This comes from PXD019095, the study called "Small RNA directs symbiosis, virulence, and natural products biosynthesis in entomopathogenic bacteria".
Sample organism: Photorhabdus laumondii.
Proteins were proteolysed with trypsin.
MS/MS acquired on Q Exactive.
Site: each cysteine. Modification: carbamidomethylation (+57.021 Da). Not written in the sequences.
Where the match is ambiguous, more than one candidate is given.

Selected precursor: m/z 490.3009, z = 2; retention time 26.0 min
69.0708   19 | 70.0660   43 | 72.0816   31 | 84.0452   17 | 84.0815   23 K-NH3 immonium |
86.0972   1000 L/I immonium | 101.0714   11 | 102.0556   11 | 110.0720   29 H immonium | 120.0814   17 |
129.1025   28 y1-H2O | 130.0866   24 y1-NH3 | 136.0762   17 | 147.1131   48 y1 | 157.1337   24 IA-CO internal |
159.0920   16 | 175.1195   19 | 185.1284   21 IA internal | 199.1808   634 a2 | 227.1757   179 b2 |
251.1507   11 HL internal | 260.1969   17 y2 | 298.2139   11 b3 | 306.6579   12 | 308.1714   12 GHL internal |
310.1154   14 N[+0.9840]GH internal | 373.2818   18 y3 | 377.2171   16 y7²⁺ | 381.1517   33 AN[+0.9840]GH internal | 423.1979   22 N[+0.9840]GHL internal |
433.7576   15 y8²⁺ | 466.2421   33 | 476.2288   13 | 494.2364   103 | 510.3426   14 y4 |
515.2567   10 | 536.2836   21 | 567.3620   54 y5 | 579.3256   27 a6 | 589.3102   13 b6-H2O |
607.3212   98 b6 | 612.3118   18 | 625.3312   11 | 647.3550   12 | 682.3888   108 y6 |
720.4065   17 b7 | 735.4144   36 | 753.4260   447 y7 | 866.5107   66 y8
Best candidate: IIAN[+0.9840]GHLLK (99%)
PTMs: deamidation on N4; Calculated mass: 978.5862 Da; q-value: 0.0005; Protein match: Isoleucine--tRNA ligase (ileS, Q7N8X2); Taxon: Photorhabdus laumondii; Observed mass: 978.587 Da; Order taken from the database: none